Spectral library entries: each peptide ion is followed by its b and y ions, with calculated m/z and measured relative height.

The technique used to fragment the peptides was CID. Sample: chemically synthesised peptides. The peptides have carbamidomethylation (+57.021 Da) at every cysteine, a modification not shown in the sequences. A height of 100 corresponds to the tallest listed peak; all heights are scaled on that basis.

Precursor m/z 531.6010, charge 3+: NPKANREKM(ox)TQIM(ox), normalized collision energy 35
166.053=15 <y1>
212.103=1 <b2>
263.143=1 <b5^2+>
279.137=12 <y2>
340.198=1 <b3>
341.193=1 <b6^2+>
392.191=1 <y6^2+>
405.714=2 <b7^2+>
407.196=1 <y3>
411.235=2 <b4>
469.762=4 <b8^2+>
508.244=3 <y4>
525.278=2 <b5>
534.762=1 <y8^2+>
591.784=9 <y9^2+>
593.803=3 <b10^2+>
627.302=50 <y10^2+>
655.279=2 <y5>
657.833=27 <b11^2+>
681.379=1 <b6>
691.350=39 <y11^2+>
714.375=100 <b12^2+>
739.876=12 <y12^2+>
783.374=1 <y6>
810.422=1 <b7>
912.417=1 <y7>

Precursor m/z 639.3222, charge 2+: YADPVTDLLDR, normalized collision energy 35
235.108=14 <b2>
290.146=5 <y2>
316.174=1 <y5^2+>
350.135=37 <b3>
366.698=1 <y6^2+>
403.230=6 <y3>
416.232=1 <y7^2+>
447.187=1 <b4>
464.759=27 <y8^2+>
516.314=7 <y4>
522.272=52 <y9^2+>
546.256=10 <b5>
557.791=1 <y10^2+>
631.341=13 <y5>
647.304=2 <b6>
732.389=28 <y6>
762.330=4 <b7>
831.457=6 <y7>
875.415=4 <b8>
928.510=100 <y8>
988.499=5 <b9>
1043.537=46 <y9>
1103.526=3 <b10>
1114.574=3 <y10>

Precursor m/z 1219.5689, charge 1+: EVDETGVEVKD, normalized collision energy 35
361.208=6 <y3>
473.188=3 <b4>
490.251=6 <y4>
574.235=4 <b5>
589.319=8 <y5>
631.257=29 <b6>
646.341=26 <y6>
730.325=46 <b7>
747.388=44 <y7>
859.368=68 <b8>
876.431=100 <y8>
958.436=51 <b9>
991.458=22 <y9>
1086.531=22 <b10>
1090.526=20 <y10>

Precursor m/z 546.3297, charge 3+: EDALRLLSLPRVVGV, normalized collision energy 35
175.108=5 <y2>
245.077=1 <b2>
265.176=1 <y5^2+>
274.176=2 <y3>
293.153=1 <b5^2+>
313.703=23 <y6^2+>
316.114=1 <b3>
349.695=1 <b6^2+>
370.245=4 <y7^2+>
373.245=1 <y4>
406.237=6 <b7^2+>
413.761=7 <y8^2+>
429.198=3 <b4>
449.753=5 <b8^2+>
470.303=2 <y9^2+>
506.295=16 <b9^2+>
526.845=1 <y10^2+>
529.346=5 <y5>
585.299=1 <b5>
604.896=4 <y11^2+>
626.398=100 <y6>
661.438=4 <y12^2+>
682.406=5 <b12^2+>
696.956=6 <y13^2+>
698.383=2 <b6>
731.941=24 <b13^2+>
739.482=4 <y7>
754.470=1 <y14^2+>
760.451=12 <b14^2+>
811.467=2 <b7>
826.515=29 <y8>
898.499=3 <b8>
939.599=1 <y9>
1011.583=2 <b9>
1052.683=1 <y10>

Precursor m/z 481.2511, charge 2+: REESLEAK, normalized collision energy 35
147.113=5 <y1>
218.150=44 <y2>
251.616=4 <b4^2+>
274.158=1 <y5^2+>
286.151=1 <b2>
308.158=2 <b5^2+>
338.679=1 <y6^2+>
347.193=6 <y3>
372.680=3 <b6^2+>
403.201=22 <y7^2+>
408.198=15 <b7^2+>
415.194=8 <b3>
460.277=32 <y4>
502.226=6 <b4>
547.309=9 <y5>
615.310=19 <b5>
744.352=100 <b6>
805.394=8 <y7>
815.389=32 <b7>

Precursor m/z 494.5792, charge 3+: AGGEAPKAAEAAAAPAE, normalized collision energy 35
148.060=11 <y1>
186.087=2 <b3>
219.098=4 <y2>
315.130=4 <b4>
316.150=62 <y3>
377.198=2 <b9^2+>
386.167=6 <b5>
387.187=10 <y4>
441.719=11 <b10^2+>
458.225=12 <y5>
477.238=38 <b11^2+>
483.220=18 <b6>
500.259=1 <y11^2+>
512.757=30 <b12^2+>
529.262=11 <y6>
548.275=100 <b13^2+>
548.785=100 <y12^2+>
583.794=84 <b14^2+>
584.304=76 <y13^2+>
600.299=6 <y7>
632.320=27 <b15^2+>
648.825=6 <y14^2+>
667.839=84 <b16^2+>
677.336=3 <y15^2+>
682.352=3 <b8>
705.847=1 <y16^2+>
729.341=2 <y8>
753.389=4 <b9>
800.378=1 <y9>
871.416=1 <y10>
882.432=3 <b10>
953.469=2 <b11>
999.511=1 <y11>
1024.506=1 <b12>
1095.543=3 <b13>
1096.563=1 <y12>
1166.580=3 <b14>
1167.600=2 <y13>